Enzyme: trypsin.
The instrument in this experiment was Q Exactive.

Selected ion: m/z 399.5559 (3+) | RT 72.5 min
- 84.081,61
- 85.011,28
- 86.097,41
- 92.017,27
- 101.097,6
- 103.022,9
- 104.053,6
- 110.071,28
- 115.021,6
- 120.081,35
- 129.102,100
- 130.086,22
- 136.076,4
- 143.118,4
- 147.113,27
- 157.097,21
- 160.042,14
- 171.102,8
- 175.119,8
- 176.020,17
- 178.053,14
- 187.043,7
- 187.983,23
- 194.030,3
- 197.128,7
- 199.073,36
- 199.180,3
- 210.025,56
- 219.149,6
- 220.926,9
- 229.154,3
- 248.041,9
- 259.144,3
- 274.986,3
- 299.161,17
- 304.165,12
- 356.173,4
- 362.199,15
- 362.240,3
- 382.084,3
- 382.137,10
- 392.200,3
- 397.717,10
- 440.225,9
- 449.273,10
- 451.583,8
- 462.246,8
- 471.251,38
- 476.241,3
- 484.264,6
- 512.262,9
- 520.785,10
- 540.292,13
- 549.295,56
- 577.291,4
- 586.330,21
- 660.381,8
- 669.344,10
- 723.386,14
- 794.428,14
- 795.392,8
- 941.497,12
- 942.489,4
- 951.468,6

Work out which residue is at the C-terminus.
K (lysine).

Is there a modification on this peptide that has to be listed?
No modification to report.

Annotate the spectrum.
y1+ = 147.11, y3+ = 362.24, y4+ = 449.27, y5+ = 586.33, y6+ = 723.39, y6++ = 362.20, y7+ = 794.43, y7++ = 397.72, y8+ = 941.50, y8++ = 471.25, y9++ = 520.79, y10++ = 549.30, b2+ = 157.10, y1-NH3+ = 130.09, y8-H2O++ = 462.25, y10-H2O++ = 540.29, a2+ = 129.10, int(GVF) = 304.17, int(FAH) = 356.17, int(HSSK) = 440.23, K-NH3 immonium = 84.08, H immonium = 110.07, F immonium = 120.08

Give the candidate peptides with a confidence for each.
VGVFAHHSSKK - 99%

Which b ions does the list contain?
b2.

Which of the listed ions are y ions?
y1, y3, y4, y5, y6, y7, y8, y9 and y10.

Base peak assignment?
Ion: a2+. m/z: 129.102. Corresponds to the first 2 residues (VG), charge 1+, minus CO.

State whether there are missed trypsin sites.
The missed-cleavage count is 1, with no cut after K10.